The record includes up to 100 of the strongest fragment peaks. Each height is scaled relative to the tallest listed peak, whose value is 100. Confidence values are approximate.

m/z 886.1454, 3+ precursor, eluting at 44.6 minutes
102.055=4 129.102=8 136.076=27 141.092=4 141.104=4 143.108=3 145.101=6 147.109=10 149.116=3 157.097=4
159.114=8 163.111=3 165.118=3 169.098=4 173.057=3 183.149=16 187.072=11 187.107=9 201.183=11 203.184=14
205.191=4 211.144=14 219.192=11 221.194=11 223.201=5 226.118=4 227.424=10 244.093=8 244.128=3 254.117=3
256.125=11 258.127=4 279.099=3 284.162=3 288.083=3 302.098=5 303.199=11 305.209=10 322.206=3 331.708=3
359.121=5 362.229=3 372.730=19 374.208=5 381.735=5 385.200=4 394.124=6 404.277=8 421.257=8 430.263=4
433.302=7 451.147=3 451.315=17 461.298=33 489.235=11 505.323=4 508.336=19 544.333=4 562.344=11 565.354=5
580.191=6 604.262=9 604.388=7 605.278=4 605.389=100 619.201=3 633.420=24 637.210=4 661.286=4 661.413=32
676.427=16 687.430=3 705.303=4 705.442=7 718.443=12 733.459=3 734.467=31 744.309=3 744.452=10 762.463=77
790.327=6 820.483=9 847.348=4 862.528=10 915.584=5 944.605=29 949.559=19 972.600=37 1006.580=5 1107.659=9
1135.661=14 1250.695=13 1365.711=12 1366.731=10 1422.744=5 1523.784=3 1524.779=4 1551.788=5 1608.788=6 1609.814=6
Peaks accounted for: none made
Interpretation: not identified
Neutral mass: 2655.414 Da

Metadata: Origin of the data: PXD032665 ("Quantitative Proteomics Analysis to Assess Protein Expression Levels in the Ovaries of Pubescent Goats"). The sample was sourced from Capra hircus. The sample: strain: Anhui white goat; material: ovary; itraq mix: prepubertal and pubertal ovaries. Cleaved with trypsin. The measurements were made on Q Exactive HF.